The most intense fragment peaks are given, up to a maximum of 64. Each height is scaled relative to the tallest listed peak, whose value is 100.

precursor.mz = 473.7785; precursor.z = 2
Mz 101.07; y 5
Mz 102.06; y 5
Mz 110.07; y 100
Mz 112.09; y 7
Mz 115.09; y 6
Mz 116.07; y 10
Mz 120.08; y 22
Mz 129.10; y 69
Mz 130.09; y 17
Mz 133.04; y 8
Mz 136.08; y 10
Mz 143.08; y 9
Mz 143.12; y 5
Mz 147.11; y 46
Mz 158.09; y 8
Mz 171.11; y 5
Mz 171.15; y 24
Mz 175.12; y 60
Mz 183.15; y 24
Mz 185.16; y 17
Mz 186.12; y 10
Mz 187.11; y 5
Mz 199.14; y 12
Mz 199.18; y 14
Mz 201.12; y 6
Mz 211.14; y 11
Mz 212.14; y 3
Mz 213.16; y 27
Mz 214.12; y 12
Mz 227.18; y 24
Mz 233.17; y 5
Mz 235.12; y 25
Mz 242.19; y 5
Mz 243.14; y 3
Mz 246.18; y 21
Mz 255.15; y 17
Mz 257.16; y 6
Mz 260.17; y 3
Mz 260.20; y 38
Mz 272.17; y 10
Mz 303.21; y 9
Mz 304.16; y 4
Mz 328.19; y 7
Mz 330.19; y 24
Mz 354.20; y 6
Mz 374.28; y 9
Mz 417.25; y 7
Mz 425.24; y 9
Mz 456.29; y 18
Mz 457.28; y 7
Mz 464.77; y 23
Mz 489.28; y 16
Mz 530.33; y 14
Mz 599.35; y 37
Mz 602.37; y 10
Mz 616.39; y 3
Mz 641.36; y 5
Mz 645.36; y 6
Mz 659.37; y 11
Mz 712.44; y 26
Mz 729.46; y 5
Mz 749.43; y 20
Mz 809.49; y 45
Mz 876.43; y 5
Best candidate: HPLE(me)ALPR (confidence 0.90)
Chemical formula: C43H71N13O11
Monoisotopic mass: 945.5396 Da
Explained intensity: 40%
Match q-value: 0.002
Protein: Elongation factor 1-gamma (NCU03826, Q7S7R7)
Position in protein: 250-257
Stretches of unproven order: A5-L6
Annotation:
Mz 101.07; y 5; ion ?
Mz 102.06; y 5; ion ?
Mz 110.07; y 100; ion Imm-H
Mz 112.09; y 7; ion Imm-R-NH3
Mz 115.09; y 6; ion ?
Mz 116.07; y 10; ion ?
Mz 120.08; y 22; ion ?
Mz 129.10; y 69; ion ?
Mz 130.09; y 17; ion ?
Mz 133.04; y 8; ion ?
Mz 136.08; y 10; ion ?
Mz 143.08; y 9; ion ?
Mz 143.12; y 5; ion ?
Mz 147.11; y 46; ion ?
Mz 158.09; y 8; ion y1-NH3
Mz 171.11; y 5; ion ?
Mz 171.15; y 24; ion ?
Mz 175.12; y 60; ion y1
Mz 183.15; y 24; ion ?
Mz 185.16; y 17; ion ?
Mz 186.12; y 10; ion ?
Mz 187.11; y 5; ion ?
Mz 199.14; y 12; ion ?
Mz 199.18; y 14; ion ?
Mz 201.12; y 6; ion ?
Mz 211.14; y 11; ion ?
Mz 212.14; y 3; ion ?
Mz 213.16; y 27; ion ?
Mz 214.12; y 12; ion ?
Mz 227.18; y 24; ion ?
Mz 233.17; y 5; ion ?
Mz 235.12; y 25; ion b2
Mz 242.19; y 5; ion ?
Mz 243.14; y 3; ion ?
Mz 246.18; y 21; ion ?
Mz 255.15; y 17; ion y2-NH3
Mz 257.16; y 6; ion ?
Mz 260.17; y 3; ion ?
Mz 260.20; y 38; ion ?
Mz 272.17; y 10; ion y2
Mz 303.21; y 9; ion ?
Mz 304.16; y 4; ion ?
Mz 328.19; y 7; ion ?
Mz 330.19; y 24; ion b3-H2O
Mz 354.20; y 6; ion int(PLE(me))
Mz 374.28; y 9; ion ?
Mz 417.25; y 7; ion ?
Mz 425.24; y 9; ion int(PLE(me)A)
Mz 456.29; y 18; ion y4
Mz 457.28; y 7; ion ?
Mz 464.77; y 23; ion parent-H2O++
Mz 489.28; y 16; ion ?
Mz 530.33; y 14; ion ?
Mz 599.35; y 37; ion y5
Mz 602.37; y 10; ion ?
Mz 616.39; y 3; ion ?
Mz 641.36; y 5; ion ?
Mz 645.36; y 6; ion ?
Mz 659.37; y 11; ion ?
Mz 712.44; y 26; ion y6
Mz 729.46; y 5; ion ?
Mz 749.43; y 20; ion ?
Mz 809.49; y 45; ion y7
Mz 876.43; y 5; ion ?

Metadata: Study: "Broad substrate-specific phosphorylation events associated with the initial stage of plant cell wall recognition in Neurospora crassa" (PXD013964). The sample was sourced from Neurospora crassa. Sample conditions: strain: FGSC 2489; genotype: wild type; medium: Vogel's salts, pre-grown on 2% sucrose; treatment: D-galacturonic acid + L-rhamnose; dose: 1 mM each; time: 2 minute. The peptides result from digestion with trypsin. The peptides were measured on Q Exactive.